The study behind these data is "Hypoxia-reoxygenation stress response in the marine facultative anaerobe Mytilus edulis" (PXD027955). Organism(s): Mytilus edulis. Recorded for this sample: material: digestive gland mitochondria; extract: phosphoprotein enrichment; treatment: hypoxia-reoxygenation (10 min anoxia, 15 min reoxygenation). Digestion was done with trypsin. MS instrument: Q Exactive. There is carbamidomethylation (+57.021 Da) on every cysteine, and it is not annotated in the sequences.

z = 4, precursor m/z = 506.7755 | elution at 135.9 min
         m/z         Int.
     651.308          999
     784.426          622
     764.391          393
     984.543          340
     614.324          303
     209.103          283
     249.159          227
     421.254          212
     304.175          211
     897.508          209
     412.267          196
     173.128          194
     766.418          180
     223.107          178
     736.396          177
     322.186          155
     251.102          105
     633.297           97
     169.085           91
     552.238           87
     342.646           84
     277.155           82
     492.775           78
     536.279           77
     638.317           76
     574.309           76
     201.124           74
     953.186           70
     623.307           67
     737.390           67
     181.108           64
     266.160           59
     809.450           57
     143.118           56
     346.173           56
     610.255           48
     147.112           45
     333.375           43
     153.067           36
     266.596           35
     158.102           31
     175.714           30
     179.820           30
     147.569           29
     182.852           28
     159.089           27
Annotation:
  147.112 y1
  173.128 internal SL-CO
  181.108 a2
  201.124 internal SL
  209.103 b2
  223.107 internal YS-CO
  249.159 internal LY-CO
  251.102 internal YS
  266.160 internal HK
  277.155 internal LY
  304.175 b3-H2O
  322.186 b3
  412.267 y3
  421.254 b4
  492.775 y9^2
  536.279 b5
  574.309 y10^2
  614.324 y5
  633.297 b6-H2O
  651.308 b6
  736.396 y13-NH3^2
  764.391 b7
  766.418 y7-H2O
  784.426 y7
  897.508 y8
  984.543 y9
First choice: HALVDDILYSLGLSDHKK
P(correct): 99%
Monoisotopic mass: 2023.0738 Da; Precursor mass error: -0.5 ppm; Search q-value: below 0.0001; Precursor neutral mass: 2023.073 Da